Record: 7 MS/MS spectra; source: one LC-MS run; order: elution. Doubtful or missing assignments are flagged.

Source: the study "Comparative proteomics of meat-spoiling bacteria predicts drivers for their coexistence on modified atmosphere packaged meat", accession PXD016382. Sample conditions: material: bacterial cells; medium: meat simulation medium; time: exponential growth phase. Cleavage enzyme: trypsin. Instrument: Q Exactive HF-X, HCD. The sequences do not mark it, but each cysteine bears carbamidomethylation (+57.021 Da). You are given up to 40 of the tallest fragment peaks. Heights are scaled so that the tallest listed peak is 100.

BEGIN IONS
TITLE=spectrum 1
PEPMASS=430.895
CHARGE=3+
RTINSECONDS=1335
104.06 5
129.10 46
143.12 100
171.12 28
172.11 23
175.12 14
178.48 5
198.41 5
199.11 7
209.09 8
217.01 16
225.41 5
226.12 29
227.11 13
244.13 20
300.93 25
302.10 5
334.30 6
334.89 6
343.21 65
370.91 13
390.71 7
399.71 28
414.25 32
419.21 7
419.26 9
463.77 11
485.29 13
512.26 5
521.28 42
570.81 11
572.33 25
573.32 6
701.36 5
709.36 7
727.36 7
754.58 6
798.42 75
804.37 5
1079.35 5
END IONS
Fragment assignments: none made
Ranking: unknown

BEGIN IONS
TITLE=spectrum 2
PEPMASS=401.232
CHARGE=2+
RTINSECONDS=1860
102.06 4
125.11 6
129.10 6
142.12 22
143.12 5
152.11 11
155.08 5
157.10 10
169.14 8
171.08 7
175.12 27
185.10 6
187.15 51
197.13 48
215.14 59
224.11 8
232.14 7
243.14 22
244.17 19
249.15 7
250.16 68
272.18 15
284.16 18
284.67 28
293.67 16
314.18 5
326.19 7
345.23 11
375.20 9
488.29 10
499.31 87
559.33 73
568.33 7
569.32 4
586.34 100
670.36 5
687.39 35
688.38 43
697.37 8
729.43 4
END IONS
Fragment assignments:
175.12	y1
375.20	y3
488.29	y4
559.33	y5
688.38	y6
243.14	b2
314.18	b3
670.36	y6-18
215.14	a2
102.06	Imm-E
Ranking:
- IEALAER, more likely than not, 75%

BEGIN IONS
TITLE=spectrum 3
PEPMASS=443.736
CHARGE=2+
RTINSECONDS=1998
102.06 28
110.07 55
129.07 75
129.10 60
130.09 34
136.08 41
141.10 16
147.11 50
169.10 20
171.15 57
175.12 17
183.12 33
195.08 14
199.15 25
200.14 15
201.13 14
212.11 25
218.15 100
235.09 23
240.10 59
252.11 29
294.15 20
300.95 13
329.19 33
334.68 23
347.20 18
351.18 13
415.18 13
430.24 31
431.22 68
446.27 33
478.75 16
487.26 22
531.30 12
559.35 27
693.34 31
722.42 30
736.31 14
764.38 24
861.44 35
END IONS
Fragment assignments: none made
Ranking: not identified

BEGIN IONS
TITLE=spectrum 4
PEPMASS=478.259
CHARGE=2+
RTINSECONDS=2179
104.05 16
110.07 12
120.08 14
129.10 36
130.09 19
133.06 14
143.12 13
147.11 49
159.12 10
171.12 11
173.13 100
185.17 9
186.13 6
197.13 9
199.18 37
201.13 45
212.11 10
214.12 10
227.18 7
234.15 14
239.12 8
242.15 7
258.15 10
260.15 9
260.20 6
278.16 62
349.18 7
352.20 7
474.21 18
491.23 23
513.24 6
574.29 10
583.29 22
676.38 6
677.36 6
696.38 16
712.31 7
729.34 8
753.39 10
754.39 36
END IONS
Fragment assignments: none made
Ranking: unidentified

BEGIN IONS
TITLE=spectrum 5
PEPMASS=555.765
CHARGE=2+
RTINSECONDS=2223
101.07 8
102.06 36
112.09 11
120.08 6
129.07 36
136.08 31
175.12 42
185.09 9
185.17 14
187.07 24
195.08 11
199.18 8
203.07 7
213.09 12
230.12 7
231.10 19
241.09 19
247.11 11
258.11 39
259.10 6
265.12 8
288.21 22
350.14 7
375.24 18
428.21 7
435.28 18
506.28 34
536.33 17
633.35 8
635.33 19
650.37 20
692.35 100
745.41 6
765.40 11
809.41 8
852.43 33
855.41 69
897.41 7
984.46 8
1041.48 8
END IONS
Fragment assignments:
175.12	y1
288.21	y2
435.28	y3
536.33	y4
650.37	y5
765.40	y6
852.43	y7
259.10	b2
633.35	y5-17
241.09	b2-18
102.06	a1
231.10	a2
112.09	Imm-R-17
120.08	Imm-F
Ranking:
- EESDNTFLR, almost certain, 99%
Explained intensity: 34%
Cleavages seen: 7 of 8
Likely also present: AGEYGEMSIR/2 at m/z 556.76, with b2 129.07, b3 258.11, y3 375.24, y4 506.28, y5 635.33, y6 692.35, y7 855.41, y8 984.46, y9 1041.48

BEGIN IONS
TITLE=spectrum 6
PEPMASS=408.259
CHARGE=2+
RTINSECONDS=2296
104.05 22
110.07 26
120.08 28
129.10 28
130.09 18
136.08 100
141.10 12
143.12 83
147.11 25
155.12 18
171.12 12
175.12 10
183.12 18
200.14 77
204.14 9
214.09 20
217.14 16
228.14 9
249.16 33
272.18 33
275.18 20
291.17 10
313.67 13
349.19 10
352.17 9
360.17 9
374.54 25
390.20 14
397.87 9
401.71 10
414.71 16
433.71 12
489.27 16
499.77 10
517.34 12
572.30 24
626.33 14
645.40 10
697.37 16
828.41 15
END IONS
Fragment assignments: none made
Ranking: unassigned

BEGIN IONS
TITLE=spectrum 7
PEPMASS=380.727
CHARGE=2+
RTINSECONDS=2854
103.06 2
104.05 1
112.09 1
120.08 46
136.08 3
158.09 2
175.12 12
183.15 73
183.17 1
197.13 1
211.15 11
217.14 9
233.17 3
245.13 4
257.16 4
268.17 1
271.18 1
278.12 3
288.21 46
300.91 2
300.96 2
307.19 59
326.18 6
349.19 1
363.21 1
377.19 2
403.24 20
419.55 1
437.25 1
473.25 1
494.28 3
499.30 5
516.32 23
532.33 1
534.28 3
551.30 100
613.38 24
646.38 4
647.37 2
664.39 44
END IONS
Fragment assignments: none made
Ranking: no reliable match